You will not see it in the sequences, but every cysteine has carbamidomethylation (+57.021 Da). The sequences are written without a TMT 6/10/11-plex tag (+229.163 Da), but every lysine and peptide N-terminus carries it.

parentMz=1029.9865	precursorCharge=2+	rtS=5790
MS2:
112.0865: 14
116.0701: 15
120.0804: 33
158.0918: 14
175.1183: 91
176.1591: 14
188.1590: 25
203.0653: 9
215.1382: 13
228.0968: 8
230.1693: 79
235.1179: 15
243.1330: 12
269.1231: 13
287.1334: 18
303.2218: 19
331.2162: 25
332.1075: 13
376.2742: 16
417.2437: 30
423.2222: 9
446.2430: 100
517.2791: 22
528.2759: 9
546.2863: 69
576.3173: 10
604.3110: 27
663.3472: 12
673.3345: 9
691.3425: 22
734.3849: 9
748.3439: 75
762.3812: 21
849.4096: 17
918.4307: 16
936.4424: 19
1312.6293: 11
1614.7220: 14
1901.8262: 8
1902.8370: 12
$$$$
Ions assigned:
112.0865 → imm(R-NH3)
120.0804 → imm(F)
158.0918 → y1-NH3
175.1183 → y1
203.0653 → internal DS
215.1382 → internal EL-CO
230.1693 → whole tag
243.1330 → internal EL
287.1334 → y2-NH3
303.2218 → a1
331.2162 → b1
332.1075 → internal SDE
417.2437 → y3
446.2430 → b2
517.2791 → b3
528.2759 → y4-H2O
546.2863 → y4
576.3173 → a4
604.3110 → b4
663.3472 → a5
673.3345 → b5-H2O
691.3425 → b5
734.3849 → a6
748.3439 → y6
762.3812 → b6
849.4096 → b7
918.4307 → b8-H2O
936.4424 → b8
Peptide call: TDASSASSFLDSDELER (prob. 99%)
Modified residues: only the fixed ones
Formula: C82[13C]4H136N21[15N]O36
Intensity explained: 83%
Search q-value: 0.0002
Stretches of unproven order: F9-D11, S12-D13, L15-E16

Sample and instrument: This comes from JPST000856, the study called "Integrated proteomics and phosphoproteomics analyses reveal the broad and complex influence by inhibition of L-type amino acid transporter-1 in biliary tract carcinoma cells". This sample is of Homo sapiens origin. Sample conditions: strain: KKU-100; material: biliary tract cancer cells; extract: whole proteome. The protease here was trypsin. Instrument: Q Exactive.